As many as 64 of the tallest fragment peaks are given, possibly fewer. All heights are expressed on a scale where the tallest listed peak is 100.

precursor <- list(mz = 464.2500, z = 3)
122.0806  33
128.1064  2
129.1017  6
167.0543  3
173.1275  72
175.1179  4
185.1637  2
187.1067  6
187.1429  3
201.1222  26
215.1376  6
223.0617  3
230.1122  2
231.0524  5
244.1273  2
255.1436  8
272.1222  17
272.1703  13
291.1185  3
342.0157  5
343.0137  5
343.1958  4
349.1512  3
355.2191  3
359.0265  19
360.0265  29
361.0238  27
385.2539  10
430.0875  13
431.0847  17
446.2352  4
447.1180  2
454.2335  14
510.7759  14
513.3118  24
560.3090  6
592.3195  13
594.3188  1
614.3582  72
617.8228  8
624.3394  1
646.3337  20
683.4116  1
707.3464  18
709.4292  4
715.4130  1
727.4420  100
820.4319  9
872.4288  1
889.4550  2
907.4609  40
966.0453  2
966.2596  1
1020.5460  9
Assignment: VGDVISIDKMTGR [almost certain]
PTMs: none
Formula: C58H103N17O20S
Protein: RuvB-like helicase (SS50377_11704, V6M489)
Order taken from the database: K9-G12
Ions assigned:
175.12	y1
592.32	y5
707.35	y6
820.43	y7
907.46	y8
454.23	y8(2+)
1020.55	y9
510.78	y9(2+)
560.31	y10(2+)
617.82	y11(2+)
646.33	y12(2+)
272.12	b3
889.46	y8-H2O
129.10	a2
244.13	a3

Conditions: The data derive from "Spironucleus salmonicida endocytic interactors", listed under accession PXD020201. The biological material was derived from Spironucleus salmonicida. Recorded for this sample: extract: native anti-HA co-immunoprecipitation eluate. Proteolysis was carried out with trypsin. Which instrument? Orbitrap Fusion Lumos.